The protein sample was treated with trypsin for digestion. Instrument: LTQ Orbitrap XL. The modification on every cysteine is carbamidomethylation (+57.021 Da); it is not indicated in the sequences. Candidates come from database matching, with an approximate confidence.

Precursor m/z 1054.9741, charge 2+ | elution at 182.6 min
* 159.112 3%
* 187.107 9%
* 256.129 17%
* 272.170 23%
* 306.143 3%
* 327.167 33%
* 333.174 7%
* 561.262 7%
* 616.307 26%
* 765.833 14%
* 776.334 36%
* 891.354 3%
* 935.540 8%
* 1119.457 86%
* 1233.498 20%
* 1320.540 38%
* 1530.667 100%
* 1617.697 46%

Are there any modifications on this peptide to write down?
No, there is none to report.

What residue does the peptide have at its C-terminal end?
Lysine, written K.

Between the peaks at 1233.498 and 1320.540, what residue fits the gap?
Gap of 87.042 observed, consistent with residue mass 87.032 for serine (S).

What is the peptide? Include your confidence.
SVSAFSPISNPMDCPWGEK
Chance of being right: 99%

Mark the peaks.
1530.667 = y_13, 1119.457 = y_9, 1617.697 = y_14, 1320.540 = y_11, 776.334 = y_6, 327.167 = b_4-H2O, 616.307 = y_5, 1233.498 = y_10, 256.129 = b_3-H2O, 765.833 = y_13 2+, 187.107 = b_2, 333.174 = y_3, 561.262 = b_6-H2O, 306.143 = int(SAF), 159.112 = a_2